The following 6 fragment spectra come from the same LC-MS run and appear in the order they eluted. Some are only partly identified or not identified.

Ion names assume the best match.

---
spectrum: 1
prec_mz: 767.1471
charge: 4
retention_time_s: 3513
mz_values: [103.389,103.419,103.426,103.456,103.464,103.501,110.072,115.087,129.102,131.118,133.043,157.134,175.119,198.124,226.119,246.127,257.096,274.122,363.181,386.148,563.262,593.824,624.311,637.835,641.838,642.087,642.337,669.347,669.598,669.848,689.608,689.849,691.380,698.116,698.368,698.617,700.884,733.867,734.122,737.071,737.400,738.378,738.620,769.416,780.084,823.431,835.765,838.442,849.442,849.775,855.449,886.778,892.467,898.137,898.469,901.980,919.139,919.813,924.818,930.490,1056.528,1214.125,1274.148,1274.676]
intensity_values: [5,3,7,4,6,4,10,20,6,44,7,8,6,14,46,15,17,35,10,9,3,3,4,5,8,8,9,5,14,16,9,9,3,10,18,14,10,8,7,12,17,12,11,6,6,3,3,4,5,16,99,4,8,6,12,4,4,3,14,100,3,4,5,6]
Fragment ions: 175.119: y1; 363.181: y3; 563.262: y5; 593.824: y11^2; 700.884: y13^2; 769.416: y14^2; 901.980: y16^2; 691.380: y18^3; 737.071: y19^3; 780.084: y20^3; 855.449: y22^3; 898.137: y23^3; 930.490: y24^3; 698.116: y24^4; 274.122: b2; 898.469: y8-17; 1056.528: y10-17; 1274.148: y22-17^2; 246.127: a2; 198.124: internal PQ-28; 226.119: internal PQ; 386.148: internal C[Carbamidomethyl]PQ; 110.072: imm H; 133.043: imm C(cam); 698.368: y24^4 iso1; 698.617: y24^4 iso2; 737.400: y19^3 iso1
ID: IC[Carbamidomethyl]PQPEEHRIQHHTLLASPVRAEMGR via the M+3 peak
Reliability: 98%

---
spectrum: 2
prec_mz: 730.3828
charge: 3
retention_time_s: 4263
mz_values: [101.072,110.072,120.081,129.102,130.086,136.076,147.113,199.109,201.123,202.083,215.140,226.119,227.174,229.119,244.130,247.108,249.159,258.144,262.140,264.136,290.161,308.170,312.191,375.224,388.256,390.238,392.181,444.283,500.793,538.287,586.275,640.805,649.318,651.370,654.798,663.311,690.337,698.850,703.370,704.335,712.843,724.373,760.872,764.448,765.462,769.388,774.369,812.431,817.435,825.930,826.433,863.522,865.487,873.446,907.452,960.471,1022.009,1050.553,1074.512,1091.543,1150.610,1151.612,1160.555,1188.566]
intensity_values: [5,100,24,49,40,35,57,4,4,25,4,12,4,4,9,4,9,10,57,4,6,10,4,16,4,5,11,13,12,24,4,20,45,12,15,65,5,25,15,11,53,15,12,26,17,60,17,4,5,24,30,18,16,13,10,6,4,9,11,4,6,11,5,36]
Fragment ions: 147.113: y1; 262.140: y2; 375.224: y3; 538.287: y4; 651.370: y5; 764.448: y6; 863.522: y7; 500.793: y8^2; 202.083: b2; 774.369: b7; 873.446: b8; 960.471: b9; 1074.512: b10; 1188.566: b11; 663.311: b12^2; 712.843: b13^2; 769.388: b14^2; 825.930: b15^2; 907.452: b16^2; 129.102: y1-18; 130.086: y1-17; 244.130: y2-18; 264.136: b5-17^2; 586.275: b11-17^2; 654.798: b12-17^2; 704.335: b13-17^2; 760.872: b14-17^2; 724.373: parent-17^3; 201.123: internal EV-28; 227.174: internal LI; 229.119: internal EV; 390.238: internal LIY; 392.181: internal YLD; 110.072: imm H; 136.076: imm Y; 826.433: b15^2 iso1
ID: SNVSRTEVSNNHVLIYLDK via the M+1 peak
Reliability: 99%

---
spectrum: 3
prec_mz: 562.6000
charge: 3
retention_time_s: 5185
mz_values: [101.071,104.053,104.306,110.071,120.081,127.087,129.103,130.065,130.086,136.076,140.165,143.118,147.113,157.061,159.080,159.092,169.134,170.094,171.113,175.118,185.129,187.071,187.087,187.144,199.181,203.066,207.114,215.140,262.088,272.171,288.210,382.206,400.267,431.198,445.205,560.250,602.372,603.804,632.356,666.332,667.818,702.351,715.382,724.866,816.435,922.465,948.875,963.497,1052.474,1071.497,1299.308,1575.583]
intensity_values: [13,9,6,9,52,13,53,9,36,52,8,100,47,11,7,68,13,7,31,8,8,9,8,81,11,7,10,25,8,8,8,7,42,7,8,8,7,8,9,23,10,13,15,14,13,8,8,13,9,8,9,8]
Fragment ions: 147.113: y1; 400.267: y3; 715.382: y5; 816.435: y6; 963.497: y7; 215.140: b2; 129.103: y1-18; 130.086: y1-17; 187.144: a2; 104.053: imm M; 120.081: imm F; 159.092: imm W
ID: TLNMDM[Oxidation]FTWEPRK via the M+1 peak
Reliability: 50%
Runners-up: TLNM[Oxidation]DMFTWEPRK via the M+1 peak (prob. 45%)

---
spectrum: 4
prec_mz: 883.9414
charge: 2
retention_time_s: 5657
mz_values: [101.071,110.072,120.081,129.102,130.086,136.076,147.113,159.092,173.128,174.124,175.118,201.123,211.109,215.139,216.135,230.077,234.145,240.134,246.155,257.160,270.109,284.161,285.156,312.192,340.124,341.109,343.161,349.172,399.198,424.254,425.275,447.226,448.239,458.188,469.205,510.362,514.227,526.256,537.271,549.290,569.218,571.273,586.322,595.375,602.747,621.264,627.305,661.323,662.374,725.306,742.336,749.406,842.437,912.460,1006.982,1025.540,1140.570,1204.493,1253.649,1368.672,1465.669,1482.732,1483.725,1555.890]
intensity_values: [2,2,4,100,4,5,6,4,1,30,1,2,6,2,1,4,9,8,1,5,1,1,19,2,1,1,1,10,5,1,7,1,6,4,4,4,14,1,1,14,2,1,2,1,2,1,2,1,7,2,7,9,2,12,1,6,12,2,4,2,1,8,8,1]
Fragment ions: 147.113: y1; 234.145: y2; 349.172: y3; 448.239: y4; 549.290: y5; 662.374: y6; 749.406: y7; 912.460: y8; 1025.540: y9; 1140.570: y10; 1253.649: y11; 1368.672: y12; 1482.732: y13; 285.156: b2; 399.198: b3; 514.227: b4; 627.305: b5; 742.336: b6; 130.086: y1-17; 216.135: y2-18; 725.306: b6-17; 129.102: a1; 257.160: a2; 173.128: internal SL-28; 201.123: internal SL; 215.139: internal LT; 230.077: internal ND; 343.161: internal NDI; 458.188: internal NDID; 101.071: imm Q; 136.076: imm Y; 1483.725: y13 iso1
ID: [Carbamidomethyl]-VQNDIDIYSLTVDSK
Reliability: 70%

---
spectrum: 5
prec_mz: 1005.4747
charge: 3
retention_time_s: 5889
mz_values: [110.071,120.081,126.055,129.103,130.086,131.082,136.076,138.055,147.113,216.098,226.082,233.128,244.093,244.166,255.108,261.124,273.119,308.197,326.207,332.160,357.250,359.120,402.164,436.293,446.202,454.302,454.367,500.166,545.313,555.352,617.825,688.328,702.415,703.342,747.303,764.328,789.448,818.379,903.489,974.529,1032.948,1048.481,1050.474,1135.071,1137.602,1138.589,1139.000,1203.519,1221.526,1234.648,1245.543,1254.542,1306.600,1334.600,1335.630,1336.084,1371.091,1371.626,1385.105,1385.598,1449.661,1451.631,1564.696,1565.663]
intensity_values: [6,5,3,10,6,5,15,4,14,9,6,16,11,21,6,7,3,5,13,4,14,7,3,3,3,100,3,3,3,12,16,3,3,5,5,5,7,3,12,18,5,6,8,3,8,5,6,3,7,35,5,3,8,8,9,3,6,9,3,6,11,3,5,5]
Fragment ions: 147.113: y1; 357.250: y3; 454.302: y4; 555.352: y5; 702.415: y6; 789.448: y7; 903.489: y8; 974.529: y9; 1137.602: y10; 1234.648: y11; 617.825: y11^2; 273.119: b3; 402.164: b4; 747.303: b7; 1050.474: b9; 1221.526: b11; 1334.600: b12; 1449.661: b13; 1564.696: b14; 129.103: y1-18; 130.086: y1-17; 436.293: y4-18; 255.108: b3-18; 500.166: b5-17; 1203.519: b11-18; 131.082: a2; 216.098: internal TN; 226.082: internal NE-18; 233.128: internal PY-28; 244.093: internal NE; 261.124: internal PY; 308.197: internal PPI; 332.160: internal PYA; 359.120: internal NED; 446.202: internal PYAN; 120.081: imm F; 136.076: imm Y
ID: GTNEDMVFRGNIDN[Deamidated]NTPYANSFTPPIK via the M+1 peak
Reliability: 30%
Runners-up: GTNEDMVFRGNIDNN[Deamidated]TPYANSFTPPIK via the M+1 peak (prob. 30%); GTNEDMVFRGNIDNNTPYANSFTPPIK via the M+2 peak (prob. 30%)

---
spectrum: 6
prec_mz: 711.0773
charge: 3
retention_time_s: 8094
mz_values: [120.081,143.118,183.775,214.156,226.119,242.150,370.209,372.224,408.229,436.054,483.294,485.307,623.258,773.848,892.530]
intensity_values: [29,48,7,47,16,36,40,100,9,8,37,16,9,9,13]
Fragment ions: 372.224: y3; 485.307: y4; 892.530: y7; 242.150: b2; 370.209: b3; 483.294: b4; 143.118: a1; 214.156: a2; 226.119: internal PQ; 408.229: internal IFF; 120.081: imm F
ID: [Carbamidomethyl]-IAQLPLTGSTSIIFFLPQK
Reliability: 40%

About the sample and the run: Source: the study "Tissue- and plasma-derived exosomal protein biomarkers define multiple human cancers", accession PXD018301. Species listed for the study: Homo sapiens and Mus musculus. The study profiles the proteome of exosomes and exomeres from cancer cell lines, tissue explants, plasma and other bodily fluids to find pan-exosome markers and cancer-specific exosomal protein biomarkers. Cleaved with trypsin. Frag. method: HCD.